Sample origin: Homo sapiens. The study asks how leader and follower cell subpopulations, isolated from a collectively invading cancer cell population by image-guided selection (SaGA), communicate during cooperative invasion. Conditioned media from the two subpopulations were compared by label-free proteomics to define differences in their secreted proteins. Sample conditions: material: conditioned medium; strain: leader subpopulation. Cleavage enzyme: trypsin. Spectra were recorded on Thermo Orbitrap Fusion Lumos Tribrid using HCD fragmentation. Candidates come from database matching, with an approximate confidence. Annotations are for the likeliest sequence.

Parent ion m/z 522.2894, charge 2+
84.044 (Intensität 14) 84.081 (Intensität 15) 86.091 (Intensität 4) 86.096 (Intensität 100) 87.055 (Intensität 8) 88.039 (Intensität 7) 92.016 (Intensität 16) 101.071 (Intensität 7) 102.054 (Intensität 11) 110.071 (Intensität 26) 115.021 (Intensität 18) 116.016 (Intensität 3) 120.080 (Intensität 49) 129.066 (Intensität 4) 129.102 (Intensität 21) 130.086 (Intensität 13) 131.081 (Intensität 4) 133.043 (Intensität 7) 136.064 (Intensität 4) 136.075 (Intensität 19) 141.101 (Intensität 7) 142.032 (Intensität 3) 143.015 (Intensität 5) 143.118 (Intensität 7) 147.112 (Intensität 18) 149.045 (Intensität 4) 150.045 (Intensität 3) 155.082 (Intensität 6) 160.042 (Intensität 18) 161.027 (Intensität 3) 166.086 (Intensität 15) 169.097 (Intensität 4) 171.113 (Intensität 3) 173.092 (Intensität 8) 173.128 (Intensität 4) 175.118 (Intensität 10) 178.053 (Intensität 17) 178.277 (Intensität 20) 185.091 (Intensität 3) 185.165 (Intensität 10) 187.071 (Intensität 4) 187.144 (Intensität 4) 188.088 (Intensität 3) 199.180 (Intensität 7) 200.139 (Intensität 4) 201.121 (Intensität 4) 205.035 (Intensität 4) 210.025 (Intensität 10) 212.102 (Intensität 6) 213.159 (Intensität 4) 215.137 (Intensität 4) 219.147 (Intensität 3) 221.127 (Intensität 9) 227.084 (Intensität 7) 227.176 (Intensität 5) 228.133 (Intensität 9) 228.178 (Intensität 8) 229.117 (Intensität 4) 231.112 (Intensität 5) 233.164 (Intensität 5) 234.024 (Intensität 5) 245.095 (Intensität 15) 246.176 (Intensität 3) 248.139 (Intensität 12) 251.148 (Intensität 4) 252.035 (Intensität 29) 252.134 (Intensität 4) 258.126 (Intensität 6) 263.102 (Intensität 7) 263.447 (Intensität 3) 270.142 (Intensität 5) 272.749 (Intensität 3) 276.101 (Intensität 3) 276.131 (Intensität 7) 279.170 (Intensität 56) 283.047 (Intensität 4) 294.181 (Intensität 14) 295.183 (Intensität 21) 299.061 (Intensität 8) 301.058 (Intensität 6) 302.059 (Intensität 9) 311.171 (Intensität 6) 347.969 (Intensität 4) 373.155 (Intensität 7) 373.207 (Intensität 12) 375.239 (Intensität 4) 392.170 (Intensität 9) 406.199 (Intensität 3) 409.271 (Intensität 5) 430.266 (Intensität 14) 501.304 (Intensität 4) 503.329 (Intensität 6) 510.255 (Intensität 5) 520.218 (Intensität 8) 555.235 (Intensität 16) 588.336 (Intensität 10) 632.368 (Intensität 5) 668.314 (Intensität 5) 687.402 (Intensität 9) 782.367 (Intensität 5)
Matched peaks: y1+ (147.112); y4+ (430.266); y5+ (501.304); y6+ (588.336); y7+ (687.402); b2+ (187.071); y1-H2O+ (129.102); y1-NH3+ (130.086); a1+ (102.054); imm. E-H2O (84.044); imm. K-NH3 (84.081)
Sequence: EGAVVSAPSVK [0.90]
Mods: none
Molecular formula: C45H78N12O16
Mass error: -1.6 ppm
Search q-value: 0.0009
Organism: Homo sapiens